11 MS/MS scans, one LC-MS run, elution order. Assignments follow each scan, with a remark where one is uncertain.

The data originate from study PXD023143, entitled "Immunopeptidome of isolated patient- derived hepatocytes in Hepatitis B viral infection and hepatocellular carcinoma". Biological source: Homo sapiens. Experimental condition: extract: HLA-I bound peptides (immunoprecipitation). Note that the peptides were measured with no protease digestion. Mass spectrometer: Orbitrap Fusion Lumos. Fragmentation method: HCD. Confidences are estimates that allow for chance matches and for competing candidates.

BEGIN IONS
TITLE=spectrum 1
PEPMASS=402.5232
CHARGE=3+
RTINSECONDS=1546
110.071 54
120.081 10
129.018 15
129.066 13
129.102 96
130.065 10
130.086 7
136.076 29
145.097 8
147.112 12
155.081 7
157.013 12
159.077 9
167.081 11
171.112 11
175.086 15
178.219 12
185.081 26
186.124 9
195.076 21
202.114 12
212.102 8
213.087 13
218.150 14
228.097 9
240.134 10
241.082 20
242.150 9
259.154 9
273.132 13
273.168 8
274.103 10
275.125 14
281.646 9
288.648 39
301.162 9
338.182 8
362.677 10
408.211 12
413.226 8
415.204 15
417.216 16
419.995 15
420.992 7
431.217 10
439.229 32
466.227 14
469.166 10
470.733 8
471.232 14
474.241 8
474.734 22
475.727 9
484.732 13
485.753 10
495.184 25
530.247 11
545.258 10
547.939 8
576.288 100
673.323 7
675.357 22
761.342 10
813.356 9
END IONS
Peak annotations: 439.23 y3 +RTY | 576.29 y4 +H | 288.65 y4 2+ | 675.36 y5 +V | 338.18 y5 2+ | 417.22 y7 2+ +GT | 474.73 y8 2+ +D | 408.21 y7-H2O 2+ | 530.25 y9-H2O 2+ | 241.08 b2-NH3 | 274.10 int(DGT) | 110.07 imm(H) | 136.08 imm(Y)
Hits:
#1 QEDGTVHRTY - strong
Calculated mass: 1204.5473 Da
Bond coverage: 5 of 9

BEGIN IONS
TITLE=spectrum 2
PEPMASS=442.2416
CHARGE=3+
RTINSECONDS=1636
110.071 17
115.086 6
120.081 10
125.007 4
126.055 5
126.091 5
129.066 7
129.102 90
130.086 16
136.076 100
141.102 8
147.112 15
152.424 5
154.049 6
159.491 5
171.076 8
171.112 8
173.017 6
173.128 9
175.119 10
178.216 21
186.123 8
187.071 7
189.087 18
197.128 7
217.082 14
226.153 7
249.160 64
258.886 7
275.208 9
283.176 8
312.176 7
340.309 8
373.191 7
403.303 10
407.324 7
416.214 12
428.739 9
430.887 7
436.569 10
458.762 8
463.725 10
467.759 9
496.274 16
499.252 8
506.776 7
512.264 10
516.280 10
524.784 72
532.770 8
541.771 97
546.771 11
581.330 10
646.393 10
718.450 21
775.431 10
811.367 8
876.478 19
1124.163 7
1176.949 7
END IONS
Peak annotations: 147.11 y1 +K | 275.21 y2 +K | 403.30 y3 +K | 718.45 y6 +DTV | 467.76 y8 2+ +TD | 496.27 y9 2+ +G | 524.78 y10 2+ +G | 581.33 y11 2+ +L | 129.10 y1-H2O | 130.09 y1-NH3 | 458.76 y8-H2O 2+ | 373.19 b4-H2O | 249.16 a2 | 436.57 p-NH3 3+ | 136.08 imm(Y)
Hits:
#1 YLGGTDDTVKKK - very strong
Calculated mass: 1323.7034 Da
Bond coverage: 8 of 11

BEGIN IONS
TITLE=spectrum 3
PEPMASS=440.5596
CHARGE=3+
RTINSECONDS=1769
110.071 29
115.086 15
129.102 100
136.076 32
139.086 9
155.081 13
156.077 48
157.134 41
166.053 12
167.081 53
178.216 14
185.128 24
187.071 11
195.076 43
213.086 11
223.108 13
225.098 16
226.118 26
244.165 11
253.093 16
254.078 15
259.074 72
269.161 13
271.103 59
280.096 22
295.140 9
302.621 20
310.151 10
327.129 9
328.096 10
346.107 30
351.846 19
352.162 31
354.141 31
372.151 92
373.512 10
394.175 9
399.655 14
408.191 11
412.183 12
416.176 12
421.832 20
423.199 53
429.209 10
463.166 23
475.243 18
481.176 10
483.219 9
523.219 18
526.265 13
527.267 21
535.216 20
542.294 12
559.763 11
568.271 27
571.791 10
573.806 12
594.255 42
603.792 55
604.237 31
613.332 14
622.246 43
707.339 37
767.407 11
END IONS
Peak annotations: 166.05 y1 +M(ox) | 280.10 y2 +N | 408.19 y3 +K | 523.22 y4 +D | 594.26 y5 +A | 707.34 y6 +L | 475.24 y8 2+ +NK | 568.27 y10 2+ +AD | 603.79 y11 2+ +A | 185.13 b2 +IA | 613.33 b6 | 559.76 y10-NH3 2+ | 571.79 y11-CH4SO 2+ | 157.13 a2 | 372.15 int(AADN) | 429.21 int(ADNK)
Hits:
#1 IAADNKLADKNM(ox) - very strong
Calculated mass: 1318.6551 Da
Bond coverage: 9 of 11

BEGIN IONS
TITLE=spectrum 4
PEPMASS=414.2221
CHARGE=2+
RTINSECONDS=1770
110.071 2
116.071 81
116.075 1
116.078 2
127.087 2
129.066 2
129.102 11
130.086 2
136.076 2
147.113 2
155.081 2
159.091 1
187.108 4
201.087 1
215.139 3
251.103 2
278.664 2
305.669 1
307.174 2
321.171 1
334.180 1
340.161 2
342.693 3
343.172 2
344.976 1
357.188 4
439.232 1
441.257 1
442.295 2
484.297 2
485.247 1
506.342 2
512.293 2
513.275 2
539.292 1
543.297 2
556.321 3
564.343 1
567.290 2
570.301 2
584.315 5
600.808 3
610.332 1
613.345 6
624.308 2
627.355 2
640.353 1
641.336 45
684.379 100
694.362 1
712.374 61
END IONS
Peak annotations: 116.07 y1 +P | 187.11 y2 +A | 627.36 y7 | 201.09 b2 +AE | 357.19 b3 +R | 513.28 b5 +VG | 584.32 b6 +A | 641.34 b7 +G | 321.17 b7 2+ | 712.37 b8 +A | 610.33 y7-NH3 | 305.67 y7-NH3 2+ | 340.16 b3-NH3 | 439.23 b4-NH3 | 567.29 b6-NH3 | 624.31 b7-NH3 | 694.36 b8-H2O | 556.32 a6 | 613.35 a7 | 684.38 a8 | 129.07 int(GA)
Hits:
#1 AERVGAGAP - strong
Calculated mass: 826.4297 Da
Bond coverage: 6 of 8

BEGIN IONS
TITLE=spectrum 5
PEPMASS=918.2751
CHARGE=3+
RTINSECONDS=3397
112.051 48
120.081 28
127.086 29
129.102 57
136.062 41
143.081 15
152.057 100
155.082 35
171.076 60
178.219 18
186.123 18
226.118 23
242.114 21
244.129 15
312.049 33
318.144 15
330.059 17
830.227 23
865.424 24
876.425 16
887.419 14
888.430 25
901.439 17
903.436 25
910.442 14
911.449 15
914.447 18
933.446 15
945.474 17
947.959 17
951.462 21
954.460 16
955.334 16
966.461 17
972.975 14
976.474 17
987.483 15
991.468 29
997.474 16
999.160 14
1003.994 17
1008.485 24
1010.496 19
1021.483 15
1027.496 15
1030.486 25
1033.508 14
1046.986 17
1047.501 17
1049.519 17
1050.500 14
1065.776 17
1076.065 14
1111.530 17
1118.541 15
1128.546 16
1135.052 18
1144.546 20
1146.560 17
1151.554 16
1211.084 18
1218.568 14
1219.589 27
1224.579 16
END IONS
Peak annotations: -
Hits: no peptide assigned

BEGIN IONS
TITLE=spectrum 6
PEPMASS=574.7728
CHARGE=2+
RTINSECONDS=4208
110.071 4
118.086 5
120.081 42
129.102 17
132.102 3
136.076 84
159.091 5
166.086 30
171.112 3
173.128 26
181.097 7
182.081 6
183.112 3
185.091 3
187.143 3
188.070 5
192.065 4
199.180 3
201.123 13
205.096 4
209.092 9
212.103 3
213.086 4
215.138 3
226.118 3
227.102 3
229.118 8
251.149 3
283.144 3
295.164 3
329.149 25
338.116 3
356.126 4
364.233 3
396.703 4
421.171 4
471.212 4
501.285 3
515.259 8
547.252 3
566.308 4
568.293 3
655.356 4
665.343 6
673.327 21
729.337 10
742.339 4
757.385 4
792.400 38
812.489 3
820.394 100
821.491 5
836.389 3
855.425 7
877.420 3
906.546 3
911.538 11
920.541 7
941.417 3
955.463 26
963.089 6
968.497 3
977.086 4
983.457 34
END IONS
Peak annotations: 166.09 y1 +F | 329.15 y2 +Y | 515.26 b5 | 673.33 b7 +TG | 820.39 b8 +F | 983.46 b9 +Y | 792.40 a8 | 955.46 a9 | 205.10 int(GF) | 421.17 int(DTGF) | 120.08 imm(F) | 136.08 imm(Y)
Hits:
#1 ATRADTGFYF - strong
Calculated mass: 1147.5298 Da
Bond coverage: 4 of 9

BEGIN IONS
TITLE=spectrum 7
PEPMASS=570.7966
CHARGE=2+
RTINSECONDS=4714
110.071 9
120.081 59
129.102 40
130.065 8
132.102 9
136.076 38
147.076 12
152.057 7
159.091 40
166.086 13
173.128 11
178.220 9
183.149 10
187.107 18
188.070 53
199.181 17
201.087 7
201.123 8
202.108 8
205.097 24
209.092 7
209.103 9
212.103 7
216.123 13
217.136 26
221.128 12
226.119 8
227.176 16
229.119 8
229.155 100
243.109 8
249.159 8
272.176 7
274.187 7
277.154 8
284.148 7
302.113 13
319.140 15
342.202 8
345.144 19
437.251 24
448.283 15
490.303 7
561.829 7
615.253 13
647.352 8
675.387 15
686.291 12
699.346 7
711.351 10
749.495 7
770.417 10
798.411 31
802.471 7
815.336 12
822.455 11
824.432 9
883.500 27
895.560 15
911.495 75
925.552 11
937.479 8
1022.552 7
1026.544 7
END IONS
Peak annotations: 205.10 y1 +W | 319.14 y2 +N | 490.30 b4 | 675.39 b6 +NA | 822.46 b7 +F | 302.11 y2-NH3 | 221.13 a2 | 120.08 imm(F) | 159.09 imm(W)
Hits:
#1 FTKINAFNW - strong
Calculated mass: 1139.5764 Da
Bond coverage: 4 of 8

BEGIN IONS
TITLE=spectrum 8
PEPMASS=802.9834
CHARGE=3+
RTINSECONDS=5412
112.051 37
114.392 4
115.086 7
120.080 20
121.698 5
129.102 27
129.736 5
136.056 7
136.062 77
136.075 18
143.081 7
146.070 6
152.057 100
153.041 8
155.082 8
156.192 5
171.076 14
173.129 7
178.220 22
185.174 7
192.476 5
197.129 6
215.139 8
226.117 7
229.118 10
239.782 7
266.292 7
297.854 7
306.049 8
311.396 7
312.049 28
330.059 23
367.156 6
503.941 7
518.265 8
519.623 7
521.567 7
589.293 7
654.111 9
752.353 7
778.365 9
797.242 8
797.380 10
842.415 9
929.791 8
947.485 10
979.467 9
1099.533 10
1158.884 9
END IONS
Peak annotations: -
Hits: not identified

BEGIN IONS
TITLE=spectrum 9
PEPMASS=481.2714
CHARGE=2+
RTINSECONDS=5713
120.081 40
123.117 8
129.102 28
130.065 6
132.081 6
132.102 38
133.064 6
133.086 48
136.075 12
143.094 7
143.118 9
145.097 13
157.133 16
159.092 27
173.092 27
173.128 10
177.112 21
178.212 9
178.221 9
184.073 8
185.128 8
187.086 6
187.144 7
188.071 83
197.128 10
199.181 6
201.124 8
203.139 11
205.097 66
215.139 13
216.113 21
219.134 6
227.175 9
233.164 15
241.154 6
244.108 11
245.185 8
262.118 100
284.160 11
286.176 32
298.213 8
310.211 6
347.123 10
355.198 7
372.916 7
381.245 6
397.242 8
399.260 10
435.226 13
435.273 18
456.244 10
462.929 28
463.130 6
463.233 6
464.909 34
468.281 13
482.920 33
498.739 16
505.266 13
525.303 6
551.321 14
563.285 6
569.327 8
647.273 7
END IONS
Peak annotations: 205.10 y1 +W | 262.12 y2 +G | 563.29 y5 +TSI | 173.09 b2 +TA | 286.18 b3 +L | 399.26 b4 +L | 187.09 y1-H2O | 244.11 y2-H2O | 381.25 b4-H2O | 569.33 b6-H2O | 145.10 a2 | 298.21 int(ALL) | 159.09 imm(W)
Hits:
#1 TALLTSIGW - strong
Calculated mass: 960.5280 Da
Bond coverage: 5 of 8

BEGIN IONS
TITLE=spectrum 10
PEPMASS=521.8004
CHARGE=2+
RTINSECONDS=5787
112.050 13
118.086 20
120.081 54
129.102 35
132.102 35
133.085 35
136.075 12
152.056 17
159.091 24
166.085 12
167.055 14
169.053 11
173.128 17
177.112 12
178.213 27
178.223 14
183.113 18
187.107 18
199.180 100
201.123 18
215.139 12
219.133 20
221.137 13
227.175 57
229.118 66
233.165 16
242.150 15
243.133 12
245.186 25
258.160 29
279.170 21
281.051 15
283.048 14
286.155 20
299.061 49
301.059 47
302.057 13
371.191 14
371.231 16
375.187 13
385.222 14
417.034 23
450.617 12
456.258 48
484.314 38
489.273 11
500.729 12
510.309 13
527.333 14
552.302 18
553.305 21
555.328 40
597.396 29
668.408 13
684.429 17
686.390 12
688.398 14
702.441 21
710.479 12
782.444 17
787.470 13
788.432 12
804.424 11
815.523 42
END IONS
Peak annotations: 118.09 y1 +V | 375.19 y3 +QE | 286.16 b2 +WV | 385.22 b3 +V | 456.26 b4 +A | 555.33 b5 +V | 668.41 b6 +L | 229.12 y2-H2O | 258.16 a2 | 527.33 a5 | 159.09 imm(W)
Hits:
#1 WVVAVLQEV - moderate

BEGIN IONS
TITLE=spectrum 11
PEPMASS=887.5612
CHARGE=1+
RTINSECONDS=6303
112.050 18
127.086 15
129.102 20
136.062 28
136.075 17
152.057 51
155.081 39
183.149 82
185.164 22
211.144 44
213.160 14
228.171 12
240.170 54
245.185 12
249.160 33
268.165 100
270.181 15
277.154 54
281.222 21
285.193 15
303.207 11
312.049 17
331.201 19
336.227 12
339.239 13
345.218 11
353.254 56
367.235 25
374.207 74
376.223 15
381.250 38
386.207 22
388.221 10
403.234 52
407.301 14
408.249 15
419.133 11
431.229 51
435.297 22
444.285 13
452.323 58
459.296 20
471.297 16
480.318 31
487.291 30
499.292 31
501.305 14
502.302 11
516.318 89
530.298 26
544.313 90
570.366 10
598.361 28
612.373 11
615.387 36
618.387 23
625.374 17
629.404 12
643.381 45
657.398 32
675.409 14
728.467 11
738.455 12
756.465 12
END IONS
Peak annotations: 245.19 y2 +LL | 408.25 y3 +Y | 618.39 y5 +PI | 675.41 y6 +G | 213.16 b2 +VL | 270.18 b3 +G | 367.24 b4 +P | 480.32 b5 +I | 643.38 b6 +Y | 756.47 b7 +L | 625.37 b6-H2O | 738.46 b7-H2O | 185.16 a2 | 339.24 a4 | 452.32 a5 | 615.39 a6 | 728.47 a7 | 136.08 imm(Y)
Hits:
#1 VLGPIYLL - strong
Calculated mass: 886.5528 Da
Bond coverage: 6 of 7